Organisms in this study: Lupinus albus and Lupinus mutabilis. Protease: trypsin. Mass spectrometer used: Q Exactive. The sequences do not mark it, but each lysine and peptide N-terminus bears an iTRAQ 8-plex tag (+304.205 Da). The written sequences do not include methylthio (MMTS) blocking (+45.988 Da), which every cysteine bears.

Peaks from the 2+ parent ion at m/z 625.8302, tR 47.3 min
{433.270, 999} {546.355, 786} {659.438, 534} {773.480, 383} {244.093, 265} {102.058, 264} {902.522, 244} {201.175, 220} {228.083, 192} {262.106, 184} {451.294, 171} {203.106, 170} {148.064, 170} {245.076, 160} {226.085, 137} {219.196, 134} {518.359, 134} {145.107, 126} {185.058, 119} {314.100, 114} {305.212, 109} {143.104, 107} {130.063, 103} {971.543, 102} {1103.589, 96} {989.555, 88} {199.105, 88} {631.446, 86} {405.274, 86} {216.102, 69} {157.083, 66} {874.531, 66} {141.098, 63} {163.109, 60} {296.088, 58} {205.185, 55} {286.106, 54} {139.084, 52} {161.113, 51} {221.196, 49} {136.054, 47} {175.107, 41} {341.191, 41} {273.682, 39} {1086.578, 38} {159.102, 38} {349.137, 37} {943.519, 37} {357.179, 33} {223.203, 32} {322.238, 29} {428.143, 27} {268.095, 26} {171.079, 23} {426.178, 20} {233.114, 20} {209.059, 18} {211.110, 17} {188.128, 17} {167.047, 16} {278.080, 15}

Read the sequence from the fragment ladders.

The precursor has m/z 625.8302 and charge 2+, which gives a neutral mass of 1249.646 Da.

Here is the b series, read from the N-terminus and starting from a proton (1.007):
b1 433.270: +432.263 = Q with the terminal +304.21
b2 546.355: +113.085 = L/I
b3 659.438: +113.083 = L/I
b4 773.480: +114.042 = N
b5 902.522: +129.042 = E
b6 989.555: +87.033 = S
b7 1103.589: +114.034 = N
MH+ less water exceeds the last b ion by 129.05, corresponding to E

The matched peptide reads QLLNESNE and has a calculated mass of 1249.646 Da. The masses do not tell L from I, so that choice is not read from the ladders.

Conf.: near certain
Fragment matches: 244.093 is y(2)-H2O | 245.076 is y(2)-NH3 | 262.106 is y(2) | 305.212 is cleaved tag | 349.137 is y(3) | 357.179 is int. LNE | 405.274 is a(1) | 433.270 is b(1) | 518.359 is a(2) | 546.355 is b(2) | 631.446 is a(3) | 659.438 is b(3) | 773.480 is b(4) | 874.531 is a(5) | 902.522 is b(5) | 971.543 is b(6)-H2O | 989.555 is b(6) | 1086.578 is b(7)-NH3 | 1103.589 is b(7)